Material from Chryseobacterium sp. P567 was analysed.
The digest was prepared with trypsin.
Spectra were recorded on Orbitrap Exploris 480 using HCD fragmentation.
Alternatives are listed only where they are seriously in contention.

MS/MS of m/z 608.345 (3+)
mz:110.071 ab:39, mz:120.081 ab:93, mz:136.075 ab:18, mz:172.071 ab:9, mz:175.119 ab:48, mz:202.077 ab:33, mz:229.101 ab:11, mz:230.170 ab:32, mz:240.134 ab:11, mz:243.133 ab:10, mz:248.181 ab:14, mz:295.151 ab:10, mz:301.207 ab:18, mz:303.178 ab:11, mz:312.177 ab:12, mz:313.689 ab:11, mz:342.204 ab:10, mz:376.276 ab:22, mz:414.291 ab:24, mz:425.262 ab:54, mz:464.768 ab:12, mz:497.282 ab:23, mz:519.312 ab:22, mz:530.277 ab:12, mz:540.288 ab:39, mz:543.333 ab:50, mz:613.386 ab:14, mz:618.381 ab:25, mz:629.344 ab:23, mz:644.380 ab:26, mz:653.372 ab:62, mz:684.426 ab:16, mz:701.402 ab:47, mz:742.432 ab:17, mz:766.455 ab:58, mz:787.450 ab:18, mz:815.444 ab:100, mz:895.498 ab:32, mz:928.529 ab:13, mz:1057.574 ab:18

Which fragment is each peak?
H immonium at 110.071; internal GN at 172.071; y1 at 175.119; whole tag at 230.170; internal LE at 243.133; y2-NH3 at 295.151; b1 at 301.207; y2 at 312.177; internal ILD at 342.204; b2 at 414.291; y3 at 425.262; y4 at 540.288; b3 at 543.333; b4 at 644.380; y5 at 653.372; b5 at 701.402; y6 at 766.455; a6 at 787.450; b6 at 815.444; y7 at 895.498; b7 at 928.529; b8 at 1057.574

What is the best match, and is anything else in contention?
(tmt)-ALETGNLEILDLHR
Confidence: near certain, 99%
Alternatives: none

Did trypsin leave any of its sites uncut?
There are none.